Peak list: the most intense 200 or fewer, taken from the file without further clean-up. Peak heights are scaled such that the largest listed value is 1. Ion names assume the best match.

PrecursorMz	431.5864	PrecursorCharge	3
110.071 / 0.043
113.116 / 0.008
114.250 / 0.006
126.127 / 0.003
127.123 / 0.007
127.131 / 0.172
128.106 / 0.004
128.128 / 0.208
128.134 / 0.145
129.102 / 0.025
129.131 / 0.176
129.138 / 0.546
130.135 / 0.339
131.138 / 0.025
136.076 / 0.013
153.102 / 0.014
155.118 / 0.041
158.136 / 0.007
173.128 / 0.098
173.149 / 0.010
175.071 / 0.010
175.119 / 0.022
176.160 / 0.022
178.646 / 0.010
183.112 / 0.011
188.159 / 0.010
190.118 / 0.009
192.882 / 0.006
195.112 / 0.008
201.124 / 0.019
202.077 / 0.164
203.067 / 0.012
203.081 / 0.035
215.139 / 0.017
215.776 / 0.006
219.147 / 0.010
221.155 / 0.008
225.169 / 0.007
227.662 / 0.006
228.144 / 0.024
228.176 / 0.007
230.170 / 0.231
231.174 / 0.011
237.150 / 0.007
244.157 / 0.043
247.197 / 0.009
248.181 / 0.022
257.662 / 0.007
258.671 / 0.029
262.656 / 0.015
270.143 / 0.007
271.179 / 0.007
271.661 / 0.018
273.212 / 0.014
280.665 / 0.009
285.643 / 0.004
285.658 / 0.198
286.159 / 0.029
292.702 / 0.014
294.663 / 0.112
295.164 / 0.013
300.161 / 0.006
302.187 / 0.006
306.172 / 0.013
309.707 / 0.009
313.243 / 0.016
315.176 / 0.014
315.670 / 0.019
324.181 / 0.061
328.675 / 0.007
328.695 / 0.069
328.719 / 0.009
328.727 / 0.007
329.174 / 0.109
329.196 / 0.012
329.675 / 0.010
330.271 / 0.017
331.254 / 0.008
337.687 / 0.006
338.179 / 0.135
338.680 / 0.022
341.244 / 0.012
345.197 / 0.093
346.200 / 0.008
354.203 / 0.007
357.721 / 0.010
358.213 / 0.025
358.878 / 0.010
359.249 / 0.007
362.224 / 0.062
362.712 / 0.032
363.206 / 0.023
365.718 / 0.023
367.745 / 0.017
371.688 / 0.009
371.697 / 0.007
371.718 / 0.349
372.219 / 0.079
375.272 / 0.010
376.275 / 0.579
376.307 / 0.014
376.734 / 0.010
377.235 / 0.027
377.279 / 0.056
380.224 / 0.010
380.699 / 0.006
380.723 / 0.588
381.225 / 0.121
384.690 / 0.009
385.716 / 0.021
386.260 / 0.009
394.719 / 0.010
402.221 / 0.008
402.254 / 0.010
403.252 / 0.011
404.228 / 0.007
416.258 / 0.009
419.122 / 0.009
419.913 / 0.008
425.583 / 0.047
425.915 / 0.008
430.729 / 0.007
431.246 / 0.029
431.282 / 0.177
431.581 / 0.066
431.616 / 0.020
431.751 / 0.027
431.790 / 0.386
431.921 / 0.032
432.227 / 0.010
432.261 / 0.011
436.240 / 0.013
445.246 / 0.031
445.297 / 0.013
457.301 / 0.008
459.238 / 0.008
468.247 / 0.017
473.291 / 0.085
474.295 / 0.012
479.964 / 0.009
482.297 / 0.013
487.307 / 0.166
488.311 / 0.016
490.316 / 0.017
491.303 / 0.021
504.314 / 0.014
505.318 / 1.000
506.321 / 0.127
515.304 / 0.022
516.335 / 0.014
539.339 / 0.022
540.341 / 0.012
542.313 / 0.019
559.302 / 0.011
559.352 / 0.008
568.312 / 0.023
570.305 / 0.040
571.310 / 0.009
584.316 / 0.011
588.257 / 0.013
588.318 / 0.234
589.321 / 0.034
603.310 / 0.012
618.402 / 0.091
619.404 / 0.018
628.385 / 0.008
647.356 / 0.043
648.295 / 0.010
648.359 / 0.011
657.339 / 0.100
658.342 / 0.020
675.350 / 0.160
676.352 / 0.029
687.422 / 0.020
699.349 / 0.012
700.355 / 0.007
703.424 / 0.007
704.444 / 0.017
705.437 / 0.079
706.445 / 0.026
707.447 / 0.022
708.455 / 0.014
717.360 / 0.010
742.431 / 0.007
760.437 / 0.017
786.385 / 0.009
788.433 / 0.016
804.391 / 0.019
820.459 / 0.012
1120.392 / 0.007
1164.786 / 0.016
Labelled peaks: y1 +K[TMT6plex] = 376.275, y2 +E = 505.318, y3 +I = 618.402, y3 2+ = 309.707, y4 +S = 705.437, y5 +D = 820.459, b2 +DK[TMT6plex] = 473.291, b2 2+ = 237.150, b3 +D = 588.318, b3 2+ = 294.663, b4 +S = 675.350, b4 2+ = 338.179, b5 +I = 788.433, b5 2+ = 394.719, b6 2+ +E = 459.238, y1-NH3 = 359.249, y2-H2O = 487.307, y2-H2O 2+ = 244.157, y4-H2O = 687.422, y5-NH3 2+ = 402.221, b2-H2O 2+ = 228.144, b3-H2O = 570.305, b3-H2O 2+ = 285.658, b4-H2O = 657.339, b4-H2O 2+ = 329.174, b5-H2O 2+ = 385.716, a2 = 445.297, a4 = 647.356, a5 = 760.437, precursor-H2O 3+ = 425.583, int SI-CO = 173.128, int DS-CO = 175.071, int SI-H2O = 183.112, int SI = 201.124, int DS = 203.067, whole tag = 230.170, reporter = 126.127, reporter = 127.123, reporter = 127.131, reporter = 128.128, reporter = 128.134, reporter = 129.131, reporter = 129.138, reporter = 130.135, reporter = 131.138, whole tag isotope = 231.174, b3-H2O 2+ isotope = 286.159, b3 2+ isotope = 295.164, b4-H2O 2+ isotope = 329.675, b4 2+ isotope = 338.680, precursor-H2O 3+ isotope = 425.915, b2 isotope = 474.295, y2-H2O isotope = 488.311, y2 isotope = 506.321, b3-H2O isotope = 571.310, b3 isotope = 589.321, y3 isotope = 619.404, a4 isotope = 648.359, b4-H2O isotope = 658.342, b4 isotope = 676.352, y4 isotope = 706.445, y4 2nd isotope = 707.447, y4 3rd isotope = 708.455
Rank 1: DK[TMT6plex]DSIEK[TMT6plex], probability 0.98
Monoisotopic mass: 1291.7389 Da
Bond coverage: 5 of 6
Measured neutral mass: 1291.737 Da

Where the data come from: Sample origin: Chryseobacterium sp. P567. Enzyme used for proteolysis: trypsin. Instrument: Orbitrap Exploris 480, HCD.